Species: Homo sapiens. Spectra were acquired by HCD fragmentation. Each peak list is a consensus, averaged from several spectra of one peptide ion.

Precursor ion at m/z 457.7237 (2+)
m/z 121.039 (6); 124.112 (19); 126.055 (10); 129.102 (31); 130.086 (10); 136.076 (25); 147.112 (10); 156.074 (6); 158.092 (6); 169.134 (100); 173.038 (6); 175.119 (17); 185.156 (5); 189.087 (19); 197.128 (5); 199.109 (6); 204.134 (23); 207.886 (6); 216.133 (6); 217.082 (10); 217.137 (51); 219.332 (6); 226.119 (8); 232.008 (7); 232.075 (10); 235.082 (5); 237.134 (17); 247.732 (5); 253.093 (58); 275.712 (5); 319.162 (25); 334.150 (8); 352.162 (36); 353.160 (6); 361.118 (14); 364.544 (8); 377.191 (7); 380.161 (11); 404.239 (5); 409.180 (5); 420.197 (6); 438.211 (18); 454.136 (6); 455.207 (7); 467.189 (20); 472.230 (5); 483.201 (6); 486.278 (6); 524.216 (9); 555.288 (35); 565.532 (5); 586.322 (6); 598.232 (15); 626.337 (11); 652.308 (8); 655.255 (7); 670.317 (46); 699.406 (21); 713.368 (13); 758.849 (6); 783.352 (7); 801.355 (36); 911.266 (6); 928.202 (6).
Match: IMDVHDGK [0.99]
Monoisotopic mass: 913.4328 Da
Matched intensity: 40%
Bonds covered: 6 of 7
Assigned peaks:
m/z 121.039 (6) "unknown"; 124.112 (19) "unknown"; 126.055 (10) "unknown"; 129.102 (31) "y1-H2O"; 130.086 (10) "y1-NH3"; 136.076 (25) "unknown"; 147.112 (10) "y1"; 156.074 (6) "unknown"; 158.092 (6) "unknown"; 169.134 (100) "unknown"; 173.038 (6) "unknown"; 175.119 (17) "unknown"; 185.156 (5) "unknown"; 189.087 (19) "unknown"; 197.128 (5) "unknown"; 199.109 (6) "unknown"; 204.134 (23) "y2"; 207.886 (6) "unknown"; 216.133 (6) "unknown"; 217.082 (10) "unknown"; 217.137 (51) "a2"; 219.332 (6) "unknown"; 226.119 (8) "unknown"; 232.008 (7) "unknown"; 232.075 (10) "unknown"; 235.082 (5) "unknown"; 237.134 (17) "unknown"; 247.732 (5) "unknown"; 253.093 (58) "unknown"; 275.712 (5) "unknown"; 319.162 (25) "y3"; 334.150 (8) "unknown"; 352.162 (36) "internal DVH"; 353.160 (6) "internal DVH isotope"; 361.118 (14) "unknown"; 364.544 (8) "unknown"; 377.191 (7) "unknown"; 380.161 (11) "unknown"; 404.239 (5) "unknown"; 409.180 (5) "internal VHDG"; 420.197 (6) "unknown"; 438.211 (18) "y4-H2O"; 454.136 (6) "unknown"; 455.207 (7) "unknown"; 467.189 (20) "internal DVHD"; 472.230 (5) "unknown"; 483.201 (6) "internal MDVH"; 486.278 (6) "unknown"; 524.216 (9) "unknown"; 555.288 (35) "y5"; 565.532 (5) "unknown"; 586.322 (6) "unknown"; 598.232 (15) "unknown"; 626.337 (11) "unknown"; 652.308 (8) "y6-H2O"; 655.255 (7) "unknown"; 670.317 (46) "y6"; 699.406 (21) "unknown"; 713.368 (13) "unknown"; 758.849 (6) "unknown"; 783.352 (7) "y7-H2O"; 801.355 (36) "y7"; 911.266 (6) "unknown"; 928.202 (6) "unknown".